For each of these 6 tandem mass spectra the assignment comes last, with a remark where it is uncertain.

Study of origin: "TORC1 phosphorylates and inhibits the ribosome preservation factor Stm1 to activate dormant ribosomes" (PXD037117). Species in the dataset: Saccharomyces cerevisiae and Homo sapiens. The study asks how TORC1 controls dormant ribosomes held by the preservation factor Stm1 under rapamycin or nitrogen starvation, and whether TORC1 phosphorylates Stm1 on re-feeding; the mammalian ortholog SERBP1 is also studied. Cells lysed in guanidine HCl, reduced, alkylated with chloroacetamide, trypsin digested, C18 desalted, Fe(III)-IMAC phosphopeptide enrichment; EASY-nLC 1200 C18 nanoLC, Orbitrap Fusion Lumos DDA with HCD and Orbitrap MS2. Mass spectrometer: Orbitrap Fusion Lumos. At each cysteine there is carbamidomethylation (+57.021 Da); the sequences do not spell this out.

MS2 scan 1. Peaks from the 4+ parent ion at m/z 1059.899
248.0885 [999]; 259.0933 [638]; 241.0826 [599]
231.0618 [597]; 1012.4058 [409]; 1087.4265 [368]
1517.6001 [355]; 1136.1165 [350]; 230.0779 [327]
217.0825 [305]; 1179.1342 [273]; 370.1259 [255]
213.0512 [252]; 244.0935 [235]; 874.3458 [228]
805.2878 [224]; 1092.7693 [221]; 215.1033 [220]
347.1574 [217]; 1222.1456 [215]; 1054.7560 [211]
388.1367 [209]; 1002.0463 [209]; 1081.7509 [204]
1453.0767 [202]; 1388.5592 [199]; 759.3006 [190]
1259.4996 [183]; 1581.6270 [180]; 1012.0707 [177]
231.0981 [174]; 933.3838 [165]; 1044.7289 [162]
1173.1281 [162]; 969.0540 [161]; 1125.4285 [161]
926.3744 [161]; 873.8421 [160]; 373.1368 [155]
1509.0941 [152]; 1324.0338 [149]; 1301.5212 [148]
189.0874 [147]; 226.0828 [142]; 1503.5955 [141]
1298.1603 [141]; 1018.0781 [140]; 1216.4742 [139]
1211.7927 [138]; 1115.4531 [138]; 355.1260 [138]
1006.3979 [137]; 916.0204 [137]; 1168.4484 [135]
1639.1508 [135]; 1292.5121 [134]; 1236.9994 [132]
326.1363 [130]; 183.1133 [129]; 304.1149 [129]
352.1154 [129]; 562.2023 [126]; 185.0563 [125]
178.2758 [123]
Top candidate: TDSEEQDKS[Phospho]RDEDNDEDEERLEEEEQNEEEEVDN
Confidence: 98%
Matched intensity: 57%
Observed mass: 4235.567 Da
Fragment ions: 189.0874 a2, 215.1033 internal VD, 217.0825 b2, 230.0779 y2-H2O, 231.0618 y2-NH3, 231.0981 internal EE-CO, 241.0826 internal EE-H2O, 244.0935 internal QD, 248.0885 y2, 259.0933 internal EE, 304.1149 b3, 347.1574 y3, 355.1260 internal EQD-H2O, 370.1259 internal EEE-H2O, 373.1368 internal EQD, 388.1367 internal EEE, 562.2023 b5, 759.3006 b13-H3PO4^2, 805.2878 b7, 873.8421 b15-H3PO4^2, 874.3458 b15-H3PO4^2+i, 933.3838 b8, 1044.7289 b25^3, 1125.4285 b27^3, 1168.4484 b28^3, 1216.4742 y10-H2O, 1324.0338 b22-H3PO4^2, 1388.5592 b23-H3PO4^2, 1453.0767 b24-H3PO4^2, 1517.6001 b13-H3PO4, 1581.6270 b26-H3PO4^2

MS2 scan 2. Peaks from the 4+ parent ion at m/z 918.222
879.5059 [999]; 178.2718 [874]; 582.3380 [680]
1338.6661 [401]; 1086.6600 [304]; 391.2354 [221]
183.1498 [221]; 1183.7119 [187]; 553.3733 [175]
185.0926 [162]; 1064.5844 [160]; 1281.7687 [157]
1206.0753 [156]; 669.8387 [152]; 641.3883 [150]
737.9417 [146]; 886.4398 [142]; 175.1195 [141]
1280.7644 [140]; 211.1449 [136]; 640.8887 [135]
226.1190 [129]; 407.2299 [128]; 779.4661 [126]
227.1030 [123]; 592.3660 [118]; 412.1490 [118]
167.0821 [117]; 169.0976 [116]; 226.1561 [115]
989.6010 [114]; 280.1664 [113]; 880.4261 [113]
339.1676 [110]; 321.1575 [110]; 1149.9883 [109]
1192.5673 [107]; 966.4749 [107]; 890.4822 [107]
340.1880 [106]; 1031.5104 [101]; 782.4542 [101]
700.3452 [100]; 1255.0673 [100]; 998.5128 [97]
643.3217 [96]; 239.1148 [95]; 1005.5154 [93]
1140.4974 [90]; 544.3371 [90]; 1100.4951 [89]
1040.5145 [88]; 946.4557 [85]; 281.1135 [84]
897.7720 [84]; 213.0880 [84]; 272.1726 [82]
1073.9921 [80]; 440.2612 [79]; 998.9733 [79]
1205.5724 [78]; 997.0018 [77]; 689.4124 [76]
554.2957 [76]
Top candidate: unidentified
Observed mass: 3668.859 Da

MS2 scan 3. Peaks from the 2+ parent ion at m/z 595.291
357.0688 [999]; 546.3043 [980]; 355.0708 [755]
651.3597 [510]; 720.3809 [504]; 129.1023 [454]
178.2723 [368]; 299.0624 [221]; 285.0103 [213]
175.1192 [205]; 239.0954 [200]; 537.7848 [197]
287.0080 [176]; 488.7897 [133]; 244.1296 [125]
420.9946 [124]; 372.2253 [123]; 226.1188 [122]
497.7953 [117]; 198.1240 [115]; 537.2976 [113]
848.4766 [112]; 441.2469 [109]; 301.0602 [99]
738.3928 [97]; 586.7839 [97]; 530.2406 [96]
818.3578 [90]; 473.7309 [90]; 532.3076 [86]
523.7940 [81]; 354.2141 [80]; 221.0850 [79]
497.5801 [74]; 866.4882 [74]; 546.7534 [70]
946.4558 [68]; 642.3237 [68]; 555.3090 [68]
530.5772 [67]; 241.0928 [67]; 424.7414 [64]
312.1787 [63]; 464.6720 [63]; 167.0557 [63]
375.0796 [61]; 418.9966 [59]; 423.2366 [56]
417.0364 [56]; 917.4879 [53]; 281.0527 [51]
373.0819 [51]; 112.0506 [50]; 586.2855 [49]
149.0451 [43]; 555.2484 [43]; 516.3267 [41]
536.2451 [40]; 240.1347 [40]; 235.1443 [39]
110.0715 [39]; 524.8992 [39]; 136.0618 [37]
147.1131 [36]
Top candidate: no peptide assigned
Observed mass: 1188.567 Da

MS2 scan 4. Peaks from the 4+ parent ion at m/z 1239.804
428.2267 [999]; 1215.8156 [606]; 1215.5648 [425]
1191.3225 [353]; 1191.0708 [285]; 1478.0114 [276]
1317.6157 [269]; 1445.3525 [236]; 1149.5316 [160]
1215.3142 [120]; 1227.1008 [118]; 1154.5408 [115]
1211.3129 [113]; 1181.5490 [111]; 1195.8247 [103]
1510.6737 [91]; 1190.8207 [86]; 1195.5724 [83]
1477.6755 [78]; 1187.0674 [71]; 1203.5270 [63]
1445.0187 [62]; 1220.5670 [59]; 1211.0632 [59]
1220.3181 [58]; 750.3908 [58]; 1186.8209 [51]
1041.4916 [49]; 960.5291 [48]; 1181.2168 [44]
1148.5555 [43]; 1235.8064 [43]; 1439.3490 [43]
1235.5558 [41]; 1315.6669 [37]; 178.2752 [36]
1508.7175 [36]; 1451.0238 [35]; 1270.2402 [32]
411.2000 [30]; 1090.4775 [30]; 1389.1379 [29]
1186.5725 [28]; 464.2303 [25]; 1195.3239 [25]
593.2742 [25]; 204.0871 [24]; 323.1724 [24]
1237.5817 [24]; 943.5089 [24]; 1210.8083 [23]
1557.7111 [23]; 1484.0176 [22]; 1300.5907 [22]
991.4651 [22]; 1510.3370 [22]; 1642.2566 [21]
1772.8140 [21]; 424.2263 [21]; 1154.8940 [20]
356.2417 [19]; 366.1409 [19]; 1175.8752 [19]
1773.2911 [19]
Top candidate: not identified
Observed mass: 4955.187 Da

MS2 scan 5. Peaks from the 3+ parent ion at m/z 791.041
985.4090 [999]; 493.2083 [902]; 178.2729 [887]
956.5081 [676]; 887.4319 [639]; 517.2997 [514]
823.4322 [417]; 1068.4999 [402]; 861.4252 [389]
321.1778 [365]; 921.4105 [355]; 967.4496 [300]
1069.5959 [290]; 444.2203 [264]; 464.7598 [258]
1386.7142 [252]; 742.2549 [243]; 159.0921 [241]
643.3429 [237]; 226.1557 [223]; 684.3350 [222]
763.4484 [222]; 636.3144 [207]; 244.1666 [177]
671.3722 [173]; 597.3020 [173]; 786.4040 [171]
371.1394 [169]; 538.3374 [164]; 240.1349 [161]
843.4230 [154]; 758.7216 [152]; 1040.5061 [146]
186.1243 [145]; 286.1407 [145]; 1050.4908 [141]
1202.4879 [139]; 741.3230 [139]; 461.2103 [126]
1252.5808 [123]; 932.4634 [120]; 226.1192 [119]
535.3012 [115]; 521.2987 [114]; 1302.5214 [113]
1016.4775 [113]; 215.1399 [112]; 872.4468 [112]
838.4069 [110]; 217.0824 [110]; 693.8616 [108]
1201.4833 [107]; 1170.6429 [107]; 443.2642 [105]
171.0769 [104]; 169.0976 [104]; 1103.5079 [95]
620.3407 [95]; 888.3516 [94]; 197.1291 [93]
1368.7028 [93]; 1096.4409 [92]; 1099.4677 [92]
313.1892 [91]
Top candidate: GKEKEVDGLLTSEPM[Oxidation]GS[Phospho]PVSSK
Confidence: 99%
Matched intensity: 57%
Observed mass: 2370.101 Da
Fragment ions: 169.0976 b2-NH3, 186.1243 b2, 197.1291 internal PV, 215.1399 internal LT, 217.0824 internal SE, 286.1407 internal DGL, 321.1778 y3, 443.2642 b4, 444.2203 y9-H3PO4^2, 461.2103 y9-CH4SO^2, 493.2083 y9^2, 517.2997 y5, 535.3012 b10^2, 620.3407 b12-H2O^2, 643.3429 y7-H3PO4, 671.3722 b6, 693.8616 b13^2, 741.3230 y7, 786.4040 b7, 843.4230 b8, 887.4319 y9-H3PO4, 888.3516 y8, 921.4105 y9-CH4SO, 956.5081 b9, 985.4090 y9, 1016.4775 y10-H3PO4, 1069.5959 b10, 1096.4409 y10-H2O, 1103.5079 y11-H3PO4, 1170.6429 b11, 1201.4833 y11, 1202.4879 y11+i, 1302.5214 y12, 1368.7028 b13-H2O, 1386.7142 b13

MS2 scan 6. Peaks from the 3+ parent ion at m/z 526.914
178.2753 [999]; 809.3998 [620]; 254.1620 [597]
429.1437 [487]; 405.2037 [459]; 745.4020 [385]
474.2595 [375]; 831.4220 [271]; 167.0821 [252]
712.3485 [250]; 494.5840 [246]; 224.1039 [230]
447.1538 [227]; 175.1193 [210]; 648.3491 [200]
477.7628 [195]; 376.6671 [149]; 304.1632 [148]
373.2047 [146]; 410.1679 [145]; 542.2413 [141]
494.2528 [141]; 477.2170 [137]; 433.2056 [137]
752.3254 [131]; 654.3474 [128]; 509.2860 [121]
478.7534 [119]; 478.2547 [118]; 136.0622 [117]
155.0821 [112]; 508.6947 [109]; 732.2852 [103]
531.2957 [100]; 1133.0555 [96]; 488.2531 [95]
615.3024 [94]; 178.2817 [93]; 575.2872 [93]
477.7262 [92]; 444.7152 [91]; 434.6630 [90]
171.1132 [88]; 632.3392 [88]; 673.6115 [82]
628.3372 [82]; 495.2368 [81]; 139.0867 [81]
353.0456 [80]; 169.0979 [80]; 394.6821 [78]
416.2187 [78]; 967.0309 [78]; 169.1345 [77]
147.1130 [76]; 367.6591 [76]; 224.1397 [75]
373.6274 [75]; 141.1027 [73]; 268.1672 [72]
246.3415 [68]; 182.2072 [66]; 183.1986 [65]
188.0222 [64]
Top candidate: RPHT[Phospho]PTPGIYM[Oxidation]GR
Confidence: 90%
Competing matches: RPHTPT[Phospho]PGIYM[Oxidation]GR (prob. 5%)
Matched intensity: 38%
Observed mass: 1577.720 Da
Fragment ions (top candidate): 175.1193 y1, 254.1620 b2, 268.1672 internal PGI, 373.2047 y7-CH4SO^2, 376.6671 b6-H2O^2, 405.2037 y7^2, 474.2595 b4-H3PO4, 494.2528 precursor-H3PO4^3, 494.5840 precursor-H3PO4^3+i, 542.2413 y4, 648.3491 y6-CH4SO, 712.3485 y6, 745.4020 y7-CH4SO, 752.3254 b6-H2O, 809.3998 y7